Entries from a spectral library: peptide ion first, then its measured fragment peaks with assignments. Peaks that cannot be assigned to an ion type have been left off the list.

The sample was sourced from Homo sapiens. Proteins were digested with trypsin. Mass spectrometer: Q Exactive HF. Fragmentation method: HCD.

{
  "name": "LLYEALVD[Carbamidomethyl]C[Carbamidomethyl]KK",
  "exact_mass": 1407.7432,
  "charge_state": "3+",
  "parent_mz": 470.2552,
  "peaks": [[102.055,930,"immonium E"],[129.103,4162,"y1-H2O"],[130.086,1466,"y1-NH3"],[133.044,391,"immonium C(cam)"],[136.076,9999,"immonium Y"],[147.113,1503,"y1"],[199.180,3081,"a2"],[227.176,458,"b2"],[275.210,289,"y2"],[364.151,1097,"YEA internal"],[418.220,411,"y3-NH3"],[435.241,366,"y3"],[445.741,307,"y7(2+)"],[607.285,1323,"y4"],[706.353,1312,"y5"],[819.432,728,"y6"],[890.479,1750,"y7"],[1019.519,357,"y8"]]
}
Certainty: fairly confident, 90%